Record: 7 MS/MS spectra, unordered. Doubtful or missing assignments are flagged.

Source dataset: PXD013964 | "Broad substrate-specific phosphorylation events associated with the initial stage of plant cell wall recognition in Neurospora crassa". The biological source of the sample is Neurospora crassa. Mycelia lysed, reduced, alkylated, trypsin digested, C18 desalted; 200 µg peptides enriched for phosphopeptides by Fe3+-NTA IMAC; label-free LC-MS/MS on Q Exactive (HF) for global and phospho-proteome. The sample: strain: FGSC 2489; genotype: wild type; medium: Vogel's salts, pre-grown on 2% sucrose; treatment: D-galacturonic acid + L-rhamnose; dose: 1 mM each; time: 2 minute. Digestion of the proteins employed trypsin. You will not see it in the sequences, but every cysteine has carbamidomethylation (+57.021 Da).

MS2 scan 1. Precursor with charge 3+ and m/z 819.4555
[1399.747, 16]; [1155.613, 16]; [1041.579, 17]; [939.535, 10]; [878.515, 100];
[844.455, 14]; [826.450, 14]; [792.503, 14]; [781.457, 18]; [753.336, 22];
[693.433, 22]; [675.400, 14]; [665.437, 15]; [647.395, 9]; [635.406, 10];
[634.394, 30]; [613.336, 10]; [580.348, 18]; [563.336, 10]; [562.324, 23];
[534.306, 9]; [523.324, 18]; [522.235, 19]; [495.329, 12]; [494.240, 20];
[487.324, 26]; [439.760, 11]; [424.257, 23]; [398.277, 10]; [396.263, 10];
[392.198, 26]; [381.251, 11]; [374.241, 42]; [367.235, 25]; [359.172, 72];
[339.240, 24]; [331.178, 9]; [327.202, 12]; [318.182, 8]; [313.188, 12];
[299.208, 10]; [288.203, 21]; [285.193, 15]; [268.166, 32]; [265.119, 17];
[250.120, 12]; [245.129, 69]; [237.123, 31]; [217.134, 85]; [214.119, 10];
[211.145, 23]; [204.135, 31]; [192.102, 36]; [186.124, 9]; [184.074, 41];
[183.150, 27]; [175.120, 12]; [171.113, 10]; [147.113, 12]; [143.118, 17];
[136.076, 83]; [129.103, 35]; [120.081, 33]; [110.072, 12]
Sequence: YTPLGVGVGIVPFNYPFFLGLGK at M+1, probability 99%
From protein: aldehyde dehydrogenase (NAD(+)) (NCU09648, Q7S275)
Peak annotations:
[1399.747, 16] <y12>; [1155.613, 16] <y10>; [1041.579, 17] <y9>; [939.535, 10] <b10-H2O>; [878.515, 100] <y8>;
[844.455, 14] <b9>; [826.450, 14] <b9-H2O>; [792.503, 14] <?>; [781.457, 18] <y7>; [753.336, 22] <?>;
[693.433, 22] <?>; [675.400, 14] <?>; [665.437, 15] <?>; [647.395, 9] <?>; [635.406, 10] <?>;
[634.394, 30] <y6>; [613.336, 10] <b6-H2O>; [580.348, 18] <?>; [563.336, 10] <?>; [562.324, 23] <?>;
[534.306, 9] <?>; [523.324, 18] <internal PLGVGV>; [522.235, 19] <internal PFNY>; [495.329, 12] <?>; [494.240, 20] <?>;
[487.324, 26] <y5>; [439.760, 11] <y8²⁺>; [424.257, 23] <internal PLGVG>; [398.277, 10] <?>; [396.263, 10] <?>;
[392.198, 26] <internal PFF>; [381.251, 11] <?>; [374.241, 42] <y4>; [367.235, 25] <internal PLGV>; [359.172, 72] <internal PFN>;
[339.240, 24] <?>; [331.178, 9] <?>; [327.202, 12] <internal LGVG>; [318.182, 8] <internal FLG>; [313.188, 12] <internal GVGV>;
[299.208, 10] <y3-H2O>; [288.203, 21] <?>; [285.193, 15] <?>; [268.166, 32] <internal PLG>; [265.119, 17] <b2>;
[250.120, 12] <?>; [245.129, 69] <?>; [237.123, 31] <a2>; [217.134, 85] <?>; [214.119, 10] <internal GVG>;
[211.145, 23] <?>; [204.135, 31] <y2>; [192.102, 36] <?>; [186.124, 9] <y2-H2O>; [184.074, 41] <?>;
[183.150, 27] <?>; [175.120, 12] <?>; [171.113, 10] <?>; [147.113, 12] <y1>; [143.118, 17] <?>;
[136.076, 83] <imm Y>; [129.103, 35] <y1-H2O>; [120.081, 33] <imm F>; [110.072, 12] <?>

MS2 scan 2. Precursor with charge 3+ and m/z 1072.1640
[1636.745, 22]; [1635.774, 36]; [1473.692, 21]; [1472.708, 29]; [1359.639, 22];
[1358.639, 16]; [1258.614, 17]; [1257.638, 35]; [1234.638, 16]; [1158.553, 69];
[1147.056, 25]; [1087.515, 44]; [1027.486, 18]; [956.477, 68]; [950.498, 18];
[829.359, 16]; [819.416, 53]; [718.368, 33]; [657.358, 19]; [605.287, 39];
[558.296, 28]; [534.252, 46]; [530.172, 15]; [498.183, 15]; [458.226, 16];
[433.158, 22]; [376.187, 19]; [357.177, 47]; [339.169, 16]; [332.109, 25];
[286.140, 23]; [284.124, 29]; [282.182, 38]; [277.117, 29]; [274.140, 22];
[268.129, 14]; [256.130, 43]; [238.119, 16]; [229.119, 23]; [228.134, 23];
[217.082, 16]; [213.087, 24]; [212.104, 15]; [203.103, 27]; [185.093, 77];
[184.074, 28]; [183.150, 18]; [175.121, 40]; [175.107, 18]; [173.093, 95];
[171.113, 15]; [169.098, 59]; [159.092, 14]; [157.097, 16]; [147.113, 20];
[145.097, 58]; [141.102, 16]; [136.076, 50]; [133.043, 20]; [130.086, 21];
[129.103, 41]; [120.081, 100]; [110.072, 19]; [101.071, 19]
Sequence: TATTTDDTDPAIFEVYNTVAMHTLAGACAR at M+1, probability 70%; alternatively TATTTDDTDPAIFEVYN[+0.9840]TVAMHTLAGACAR, probability 15%
The extra dalton could be deamidation or an isotope peak.
From protein: MMS19 nucleotide excision repair protein (NCU00964, Q7SGF8)
Peak annotations, assuming the first:
[1636.745, 22] <?>; [1635.774, 36] <y15>; [1473.692, 21] <?>; [1472.708, 29] <y14>; [1359.639, 22] <?>;
[1358.639, 16] <?>; [1258.614, 17] <?>; [1257.638, 35] <?>; [1234.638, 16] <?>; [1158.553, 69] <y11>;
[1147.056, 25] <?>; [1087.515, 44] <y10>; [1027.486, 18] <?>; [956.477, 68] <y9>; [950.498, 18] <?>;
[829.359, 16] <?>; [819.416, 53] <y8>; [718.368, 33] <y7>; [657.358, 19] <internal PAIFEV>; [605.287, 39] <y6>;
[558.296, 28] <internal PAIFE>; [534.252, 46] <y5>; [530.172, 15] <?>; [498.183, 15] <?>; [458.226, 16] <b5-H2O>;
[433.158, 22] <internal TTDD>; [376.187, 19] <internal FEV>; [357.177, 47] <b4-H2O>; [339.169, 16] <?>; [332.109, 25] <internal TDD>;
[286.140, 23] <?>; [284.124, 29] <internal DPA>; [282.182, 38] <internal PAI>; [277.117, 29] <internal FE>; [274.140, 22] <b3>;
[268.129, 14] <?>; [256.130, 43] <b3-H2O>; [238.119, 16] <?>; [229.119, 23] <internal EV>; [228.134, 23] <?>;
[217.082, 16] <internal TD>; [213.087, 24] <internal DP>; [212.104, 15] <?>; [203.103, 27] <internal TT>; [185.093, 77] <internal DP-CO>;
[184.074, 28] <?>; [183.150, 18] <?>; [175.121, 40] <y1>; [175.107, 18] <internal TT-CO>; [173.093, 95] <b2>;
[171.113, 15] <internal VA>; [169.098, 59] <internal PA>; [159.092, 14] <?>; [157.097, 16] <?>; [147.113, 20] <?>;
[145.097, 58] <a2>; [141.102, 16] <internal PA-CO>; [136.076, 50] <imm Y>; [133.043, 20] <imm C(cam)>; [130.086, 21] <?>;
[129.103, 41] <?>; [120.081, 100] <imm F>; [110.072, 19] <imm H>; [101.071, 19] <?>

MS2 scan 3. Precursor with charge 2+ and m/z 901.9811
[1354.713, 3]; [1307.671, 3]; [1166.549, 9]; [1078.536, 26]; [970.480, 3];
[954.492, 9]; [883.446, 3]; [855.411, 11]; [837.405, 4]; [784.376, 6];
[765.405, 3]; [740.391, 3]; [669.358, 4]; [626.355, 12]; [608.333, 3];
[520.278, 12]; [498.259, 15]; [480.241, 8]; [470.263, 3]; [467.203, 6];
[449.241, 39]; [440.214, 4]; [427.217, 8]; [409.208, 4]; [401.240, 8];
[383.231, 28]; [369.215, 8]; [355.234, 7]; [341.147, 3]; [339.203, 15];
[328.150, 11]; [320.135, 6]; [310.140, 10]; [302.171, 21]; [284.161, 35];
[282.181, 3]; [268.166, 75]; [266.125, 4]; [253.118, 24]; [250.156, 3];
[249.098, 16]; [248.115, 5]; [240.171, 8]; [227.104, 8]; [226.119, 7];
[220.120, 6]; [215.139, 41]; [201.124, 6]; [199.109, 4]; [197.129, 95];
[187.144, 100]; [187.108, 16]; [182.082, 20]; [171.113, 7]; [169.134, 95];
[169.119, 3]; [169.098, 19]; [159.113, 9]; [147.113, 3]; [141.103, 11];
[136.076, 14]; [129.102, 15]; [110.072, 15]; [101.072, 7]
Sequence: TISVVDNKPETVAPVAY, probability 80%; alternatively something unlisted, probability 20%
Peak annotations:
[1354.713, 3] <b13>; [1307.671, 3] <?>; [1166.549, 9] <?>; [1078.536, 26] <?>; [970.480, 3] <?>;
[954.492, 9] <?>; [883.446, 3] <?>; [855.411, 11] <?>; [837.405, 4] <?>; [784.376, 6] <?>;
[765.405, 3] <?>; [740.391, 3] <?>; [669.358, 4] <b13-NH3²⁺>; [626.355, 12] <?>; [608.333, 3] <?>;
[520.278, 12] <y5>; [498.259, 15] <internal PETVA>; [480.241, 8] <?>; [470.263, 3] <?>; [467.203, 6] <?>;
[449.241, 39] <y4>; [440.214, 4] <?>; [427.217, 8] <internal PETV>; [409.208, 4] <?>; [401.240, 8] <b4>;
[383.231, 28] <b4-H2O>; [369.215, 8] <internal TVAP>; [355.234, 7] <?>; [341.147, 3] <?>; [339.203, 15] <internal APVA>;
[328.150, 11] <internal PET>; [320.135, 6] <?>; [310.140, 10] <internal PET-H2O>; [302.171, 21] <b3>; [284.161, 35] <b3-H2O>;
[282.181, 3] <?>; [268.166, 75] <internal VAP>; [266.125, 4] <?>; [253.118, 24] <y2>; [250.156, 3] <?>;
[249.098, 16] <?>; [248.115, 5] <?>; [240.171, 8] <?>; [227.104, 8] <internal PE>; [226.119, 7] <?>;
[220.120, 6] <?>; [215.139, 41] <b2>; [201.124, 6] <internal IS>; [199.109, 4] <internal PE-CO>; [197.129, 95] <b2-H2O>;
[187.144, 100] <a2>; [187.108, 16] <internal SV>; [182.082, 20] <y1>; [171.113, 7] <internal VA>; [169.134, 95] <?>;
[169.119, 3] <?>; [169.098, 19] <internal AP>; [159.113, 9] <internal SV-CO>; [147.113, 3] <?>; [141.103, 11] <internal AP-CO>;
[136.076, 14] <imm Y>; [129.102, 15] <?>; [110.072, 15] <?>; [101.072, 7] <?>

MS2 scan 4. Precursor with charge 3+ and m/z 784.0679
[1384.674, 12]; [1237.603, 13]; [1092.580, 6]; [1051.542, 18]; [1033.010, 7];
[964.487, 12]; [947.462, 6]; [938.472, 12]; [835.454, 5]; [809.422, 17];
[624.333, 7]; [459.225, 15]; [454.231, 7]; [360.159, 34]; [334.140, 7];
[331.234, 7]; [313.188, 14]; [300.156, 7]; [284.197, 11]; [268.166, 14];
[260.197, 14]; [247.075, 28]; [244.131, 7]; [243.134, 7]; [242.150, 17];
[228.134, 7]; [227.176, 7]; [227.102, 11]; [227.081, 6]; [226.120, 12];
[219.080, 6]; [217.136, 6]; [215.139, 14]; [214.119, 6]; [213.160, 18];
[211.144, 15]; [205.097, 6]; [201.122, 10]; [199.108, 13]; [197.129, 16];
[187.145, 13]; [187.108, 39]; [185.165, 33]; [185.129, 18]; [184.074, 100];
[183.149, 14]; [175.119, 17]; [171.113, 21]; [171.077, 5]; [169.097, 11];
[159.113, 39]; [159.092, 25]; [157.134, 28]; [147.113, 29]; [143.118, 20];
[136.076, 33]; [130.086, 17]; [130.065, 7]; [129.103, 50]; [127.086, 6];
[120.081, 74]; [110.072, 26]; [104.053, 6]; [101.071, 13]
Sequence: VSVGLEEWEDLKEVFEEALK at M+1, probability 90%
From protein: Cystathionine gamma-synthase (NCU08117, Q7SD09)
Peak annotations:
[1384.674, 12] <?>; [1237.603, 13] <?>; [1092.580, 6] <?>; [1051.542, 18] <?>; [1033.010, 7] <?>;
[964.487, 12] <y8>; [947.462, 6] <y15²⁺>; [938.472, 12] <?>; [835.454, 5] <y7>; [809.422, 17] <y13-H2O²⁺>;
[624.333, 7] <?>; [459.225, 15] <?>; [454.231, 7] <?>; [360.159, 34] <?>; [334.140, 7] <?>;
[331.234, 7] <y3>; [313.188, 14] <?>; [300.156, 7] <internal GLE>; [284.197, 11] <?>; [268.166, 14] <b3-H2O>;
[260.197, 14] <y2>; [247.075, 28] <?>; [244.131, 7] <internal SVG>; [243.134, 7] <?>; [242.150, 17] <?>;
[228.134, 7] <?>; [227.176, 7] <?>; [227.102, 11] <?>; [227.081, 6] <?>; [226.120, 12] <internal SVG-H2O>;
[219.080, 6] <?>; [217.136, 6] <?>; [215.139, 14] <?>; [214.119, 6] <?>; [213.160, 18] <?>;
[211.144, 15] <?>; [205.097, 6] <?>; [201.122, 10] <?>; [199.108, 13] <?>; [197.129, 16] <?>;
[187.145, 13] <?>; [187.108, 39] <b2>; [185.165, 33] <?>; [185.129, 18] <?>; [184.074, 100] <?>;
[183.149, 14] <?>; [175.119, 17] <?>; [171.113, 21] <?>; [171.077, 5] <?>; [169.097, 11] <b2-H2O>;
[159.113, 39] <a2>; [159.092, 25] <imm W>; [157.134, 28] <?>; [147.113, 29] <y1>; [143.118, 20] <?>;
[136.076, 33] <?>; [130.086, 17] <y1-NH3>; [130.065, 7] <?>; [129.103, 50] <y1-H2O>; [127.086, 6] <?>;
[120.081, 74] <imm F>; [110.072, 26] <?>; [104.053, 6] <?>; [101.071, 13] <?>

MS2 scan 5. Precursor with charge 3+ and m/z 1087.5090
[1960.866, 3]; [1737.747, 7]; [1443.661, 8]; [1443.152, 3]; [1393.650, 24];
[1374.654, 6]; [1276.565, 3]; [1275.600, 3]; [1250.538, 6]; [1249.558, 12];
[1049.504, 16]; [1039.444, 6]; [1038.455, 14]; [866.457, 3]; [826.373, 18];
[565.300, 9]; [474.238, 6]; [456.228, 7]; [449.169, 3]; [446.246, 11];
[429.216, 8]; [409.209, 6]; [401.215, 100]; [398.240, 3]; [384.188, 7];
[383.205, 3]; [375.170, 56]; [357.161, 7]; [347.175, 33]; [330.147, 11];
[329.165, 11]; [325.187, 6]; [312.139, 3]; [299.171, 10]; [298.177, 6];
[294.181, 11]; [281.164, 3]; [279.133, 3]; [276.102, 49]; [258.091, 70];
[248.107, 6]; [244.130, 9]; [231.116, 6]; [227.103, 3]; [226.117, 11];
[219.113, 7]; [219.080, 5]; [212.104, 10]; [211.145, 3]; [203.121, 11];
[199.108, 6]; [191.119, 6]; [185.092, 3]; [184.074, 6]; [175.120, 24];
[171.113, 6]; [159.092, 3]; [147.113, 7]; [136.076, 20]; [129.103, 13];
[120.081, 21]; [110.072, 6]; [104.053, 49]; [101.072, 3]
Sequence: GSMVVPTTYMALRDPEVYPNPDYFDPER at M+1, probability 90%
From protein: sterol 22-desaturase (NCU05278, Q7S8K7)
Peak annotations:
[1960.866, 3] <?>; [1737.747, 7] <?>; [1443.661, 8] <?>; [1443.152, 3] <?>; [1393.650, 24] <y23²⁺>;
[1374.654, 6] <?>; [1276.565, 3] <?>; [1275.600, 3] <?>; [1250.538, 6] <?>; [1249.558, 12] <y10>;
[1049.504, 16] <?>; [1039.444, 6] <?>; [1038.455, 14] <y8>; [866.457, 3] <?>; [826.373, 18] <y6>;
[565.300, 9] <?>; [474.238, 6] <b5>; [456.228, 7] <b5-H2O>; [449.169, 3] <?>; [446.246, 11] <a5>;
[429.216, 8] <?>; [409.209, 6] <?>; [401.215, 100] <y3>; [398.240, 3] <?>; [384.188, 7] <y3-NH3>;
[383.205, 3] <y3-H2O>; [375.170, 56] <b4>; [357.161, 7] <b4-H2O>; [347.175, 33] <a4>; [330.147, 11] <?>;
[329.165, 11] <?>; [325.187, 6] <?>; [312.139, 3] <?>; [299.171, 10] <?>; [298.177, 6] <internal VPT>;
[294.181, 11] <?>; [281.164, 3] <?>; [279.133, 3] <?>; [276.102, 49] <b3>; [258.091, 70] <b3-H2O>;
[248.107, 6] <a3>; [244.130, 9] <?>; [231.116, 6] <internal MV>; [227.103, 3] <internal PE>; [226.117, 11] <?>;
[219.113, 7] <?>; [219.080, 5] <internal SM>; [212.104, 10] <internal PN>; [211.145, 3] <?>; [203.121, 11] <internal MV-CO>;
[199.108, 6] <internal PT>; [191.119, 6] <?>; [185.092, 3] <?>; [184.074, 6] <?>; [175.120, 24] <y1>;
[171.113, 6] <internal PT-CO>; [159.092, 3] <?>; [147.113, 7] <?>; [136.076, 20] <imm Y>; [129.103, 13] <?>;
[120.081, 21] <imm F>; [110.072, 6] <?>; [104.053, 49] <imm M>; [101.072, 3] <?>

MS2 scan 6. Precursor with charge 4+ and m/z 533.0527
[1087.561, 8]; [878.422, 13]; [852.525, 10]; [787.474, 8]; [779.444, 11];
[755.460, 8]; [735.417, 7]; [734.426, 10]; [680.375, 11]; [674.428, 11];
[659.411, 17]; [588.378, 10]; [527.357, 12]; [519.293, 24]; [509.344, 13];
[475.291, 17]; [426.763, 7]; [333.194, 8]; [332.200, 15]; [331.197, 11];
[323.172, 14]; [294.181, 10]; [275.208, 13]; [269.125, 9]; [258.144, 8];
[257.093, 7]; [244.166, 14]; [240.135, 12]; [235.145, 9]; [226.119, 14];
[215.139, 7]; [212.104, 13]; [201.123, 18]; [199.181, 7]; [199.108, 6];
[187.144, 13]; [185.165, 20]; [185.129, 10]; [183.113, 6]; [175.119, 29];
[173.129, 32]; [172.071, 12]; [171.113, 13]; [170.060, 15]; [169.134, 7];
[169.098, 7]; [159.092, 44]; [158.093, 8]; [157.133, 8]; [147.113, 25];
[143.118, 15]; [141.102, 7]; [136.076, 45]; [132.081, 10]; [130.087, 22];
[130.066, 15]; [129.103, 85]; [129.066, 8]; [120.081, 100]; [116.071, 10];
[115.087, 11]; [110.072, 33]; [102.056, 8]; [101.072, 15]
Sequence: KLLATFPNGVDGQQALAEKK at M+1, probability 80%; alternatively KLLATFPN[+0.9840]GVDGQQALAEKK, probability 10%
The extra dalton could be deamidation or an isotope peak.
From protein: phosphoserine transaminase (ser-7, Q7RWH9)
Peak annotations, assuming the first:
[1087.561, 8] <y10>; [878.422, 13] <?>; [852.525, 10] <?>; [787.474, 8] <y7>; [779.444, 11] <?>;
[755.460, 8] <?>; [735.417, 7] <?>; [734.426, 10] <?>; [680.375, 11] <?>; [674.428, 11] <b6>;
[659.411, 17] <y6>; [588.378, 10] <y5>; [527.357, 12] <b5>; [519.293, 24] <?>; [509.344, 13] <b5-H2O>;
[475.291, 17] <y4>; [426.763, 7] <?>; [333.194, 8] <?>; [332.200, 15] <?>; [331.197, 11] <?>;
[323.172, 14] <?>; [294.181, 10] <?>; [275.208, 13] <y2>; [269.125, 9] <internal PNG>; [258.144, 8] <?>;
[257.093, 7] <?>; [244.166, 14] <?>; [240.135, 12] <?>; [235.145, 9] <?>; [226.119, 14] <?>;
[215.139, 7] <?>; [212.104, 13] <?>; [201.123, 18] <?>; [199.181, 7] <?>; [199.108, 6] <?>;
[187.144, 13] <?>; [185.165, 20] <?>; [185.129, 10] <?>; [183.113, 6] <?>; [175.119, 29] <?>;
[173.129, 32] <?>; [172.071, 12] <?>; [171.113, 13] <?>; [170.060, 15] <?>; [169.134, 7] <b3-H2O²⁺>;
[169.098, 7] <?>; [159.092, 44] <?>; [158.093, 8] <?>; [157.133, 8] <?>; [147.113, 25] <y1>;
[143.118, 15] <?>; [141.102, 7] <?>; [136.076, 45] <?>; [132.081, 10] <?>; [130.087, 22] <y1-NH3>;
[130.066, 15] <?>; [129.103, 85] <y1-H2O>; [129.066, 8] <?>; [120.081, 100] <imm F>; [116.071, 10] <?>;
[115.087, 11] <?>; [110.072, 33] <?>; [102.056, 8] <imm E>; [101.072, 15] <imm Q>

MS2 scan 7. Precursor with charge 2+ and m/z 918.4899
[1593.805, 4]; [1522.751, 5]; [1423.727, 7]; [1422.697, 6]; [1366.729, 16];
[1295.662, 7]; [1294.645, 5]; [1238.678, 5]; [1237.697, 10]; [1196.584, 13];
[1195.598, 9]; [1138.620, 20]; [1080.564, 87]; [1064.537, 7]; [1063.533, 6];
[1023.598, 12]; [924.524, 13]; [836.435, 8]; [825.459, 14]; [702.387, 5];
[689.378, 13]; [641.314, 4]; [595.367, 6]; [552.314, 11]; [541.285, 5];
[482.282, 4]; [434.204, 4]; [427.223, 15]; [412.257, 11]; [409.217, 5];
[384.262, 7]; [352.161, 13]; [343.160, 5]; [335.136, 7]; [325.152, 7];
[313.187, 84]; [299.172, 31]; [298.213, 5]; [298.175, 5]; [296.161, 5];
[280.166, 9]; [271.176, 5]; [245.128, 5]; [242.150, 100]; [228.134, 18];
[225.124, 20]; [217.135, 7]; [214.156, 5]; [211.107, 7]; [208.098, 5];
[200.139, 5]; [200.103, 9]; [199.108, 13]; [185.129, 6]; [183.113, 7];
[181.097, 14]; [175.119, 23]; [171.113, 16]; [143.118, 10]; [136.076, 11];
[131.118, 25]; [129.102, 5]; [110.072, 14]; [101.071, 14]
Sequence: IQAVQVDPFFHTYIR at M+2, probability 95%; alternatively IQAVQ[+0.9840]VDPFFHTYIR at M+1, probability 5%
The extra dalton could be deamidation or an isotope peak.
From protein: RNA binding effector protein Scp160 (NCU03897, V5IM50)
Peak annotations, assuming the first:
[1593.805, 4] <?>; [1522.751, 5] <?>; [1423.727, 7] <?>; [1422.697, 6] <y11>; [1366.729, 16] <?>;
[1295.662, 7] <?>; [1294.645, 5] <y10>; [1238.678, 5] <?>; [1237.697, 10] <?>; [1196.584, 13] <?>;
[1195.598, 9] <y9>; [1138.620, 20] <?>; [1080.564, 87] <y8>; [1064.537, 7] <y8-NH3 iso1>; [1063.533, 6] <y8-NH3>;
[1023.598, 12] <?>; [924.524, 13] <?>; [836.435, 8] <y6>; [825.459, 14] <?>; [702.387, 5] <?>;
[689.378, 13] <y5>; [641.314, 4] <?>; [595.367, 6] <?>; [552.314, 11] <y4>; [541.285, 5] <?>;
[482.282, 4] <?>; [434.204, 4] <?>; [427.223, 15] <?>; [412.257, 11] <b4>; [409.217, 5] <?>;
[384.262, 7] <a4>; [352.161, 13] <?>; [343.160, 5] <internal QVD>; [335.136, 7] <?>; [325.152, 7] <?>;
[313.187, 84] <b3>; [299.172, 31] <internal QAV>; [298.213, 5] <?>; [298.175, 5] <?>; [296.161, 5] <b3-NH3>;
[280.166, 9] <?>; [271.176, 5] <y2-NH3>; [245.128, 5] <internal PF>; [242.150, 100] <b2>; [228.134, 18] <internal VQ>;
[225.124, 20] <b2-NH3>; [217.135, 7] <internal PF-CO>; [214.156, 5] <a2>; [211.107, 7] <?>; [208.098, 5] <?>;
[200.139, 5] <internal VQ-CO>; [200.103, 9] <internal QA>; [199.108, 13] <?>; [185.129, 6] <?>; [183.113, 7] <?>;
[181.097, 14] <?>; [175.119, 23] <y1>; [171.113, 16] <internal AV>; [143.118, 10] <internal AV-CO>; [136.076, 11] <imm Y>;
[131.118, 25] <?>; [129.102, 5] <?>; [110.072, 14] <imm H>; [101.071, 14] <imm Q>